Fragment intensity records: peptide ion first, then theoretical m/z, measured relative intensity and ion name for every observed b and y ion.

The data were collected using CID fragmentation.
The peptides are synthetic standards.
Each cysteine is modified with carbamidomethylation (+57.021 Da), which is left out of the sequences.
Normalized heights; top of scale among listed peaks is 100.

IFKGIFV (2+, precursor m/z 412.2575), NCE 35
118.09: 4 <y1>
261.16: 32 <b2>
265.15: 38 <y2>
353.72: 22 <b6^2>
355.72: 3 <y6^2>
389.25: 21 <b3>
435.26: 3 <y4>
446.28: 6 <b4>
559.36: 32 <b5>
563.36: 100 <y5>
706.43: 81 <b6>
710.42: 51 <y6>

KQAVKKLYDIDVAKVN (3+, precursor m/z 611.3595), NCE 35
232.13: 5 <y2>
257.16: 3 <b2>
278.18: 1 <b5^2>
323.18: 1 <y6^2>
328.20: 4 <b3>
342.23: 5 <b6^2>
360.22: 13 <y3>
379.72: 2 <y7^2>
398.77: 11 <b7^2>
427.27: 8 <b4>
431.26: 14 <y4>
437.24: 2 <y8^2>
480.31: 80 <b8^2>
518.77: 10 <y9^2>
530.33: 25 <y5>
537.82: 50 <b9^2>
555.36: 22 <b5>
575.31: 13 <y10^2>
594.36: 100 <b10^2>
639.36: 4 <y11^2>
645.36: 27 <y6>
651.87: 38 <b11^2>
683.46: 4 <b6>
701.41: 29 <b12^2>
703.41: 8 <y12^2>
736.93: 62 <b13^2>
752.94: 14 <y13^2>
758.44: 23 <y7>
788.46: 42 <y14^2>
796.54: 7 <b7>
800.97: 53 <b14^2>
850.51: 70 <b15^2>
852.49: 54 <y15^2>
873.47: 11 <y8>
959.60: 4 <b8>
1036.53: 3 <y9>
1074.63: 2 <b9>
1149.61: 3 <y10>

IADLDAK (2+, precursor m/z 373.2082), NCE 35
185.13: 41 <b2>
218.15: 35 <y2>
300.16: 6 <b3>
413.24: 3 <b4>
446.26: 6 <y4>
528.27: 26 <b5>
561.29: 100 <y5>
632.33: 41 <y6>